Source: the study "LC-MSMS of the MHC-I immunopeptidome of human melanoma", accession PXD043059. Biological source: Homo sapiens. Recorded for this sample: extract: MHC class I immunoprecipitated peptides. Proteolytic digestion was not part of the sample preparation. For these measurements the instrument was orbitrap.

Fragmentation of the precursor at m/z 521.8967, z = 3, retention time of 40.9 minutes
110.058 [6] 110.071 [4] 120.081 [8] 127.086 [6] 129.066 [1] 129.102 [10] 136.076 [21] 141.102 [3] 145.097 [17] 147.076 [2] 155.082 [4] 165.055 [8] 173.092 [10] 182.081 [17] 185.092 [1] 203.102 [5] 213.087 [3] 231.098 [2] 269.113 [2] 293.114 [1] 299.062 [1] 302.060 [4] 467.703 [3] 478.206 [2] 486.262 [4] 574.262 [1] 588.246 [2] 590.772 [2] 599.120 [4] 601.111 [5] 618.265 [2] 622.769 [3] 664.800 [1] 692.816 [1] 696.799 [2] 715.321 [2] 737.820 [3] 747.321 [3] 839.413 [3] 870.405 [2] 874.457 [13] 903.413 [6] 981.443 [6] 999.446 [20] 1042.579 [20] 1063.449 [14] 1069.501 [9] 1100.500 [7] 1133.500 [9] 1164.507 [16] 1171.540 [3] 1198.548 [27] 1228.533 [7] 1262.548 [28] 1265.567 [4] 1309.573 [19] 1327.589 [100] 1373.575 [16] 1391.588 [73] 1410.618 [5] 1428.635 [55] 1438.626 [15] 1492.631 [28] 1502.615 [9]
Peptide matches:
  ATEETERRM[Oxidation]DFY 0.99
Modifications: oxidation on M9
Backbone bonds with an ion: 7 of 11
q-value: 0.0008
Protein: Maturin (MTURN, Q8N3F0)
Residues: 23-34
Species: Homo sapiens
Neutral mass: 1562.668 Da
Order not shown by the fragments: T5-E6, R7-D10
What each peak is:
- y1, 182.081
- y6, 903.413
- y8, 1133.500
- y9, 1262.548
- y10, 1391.588
- y11, 1492.631
- b2, 173.092
- b10 2+, 618.265
- y6-CH4SO, 839.413
- y8-CH4SO, 1069.501
- y9-CH4SO, 1198.548
- y9-H2O 2+, 622.769
- y10-CH4SO, 1327.589
- y10-H2O, 1373.575
- y11-CH4SO, 1428.635
- y11-H2O 2+, 737.820
- b2-H2O, 155.082
- b10-CH4SO, 1171.540
- a2, 145.097
- imm(F), 120.081
- imm(Y), 136.076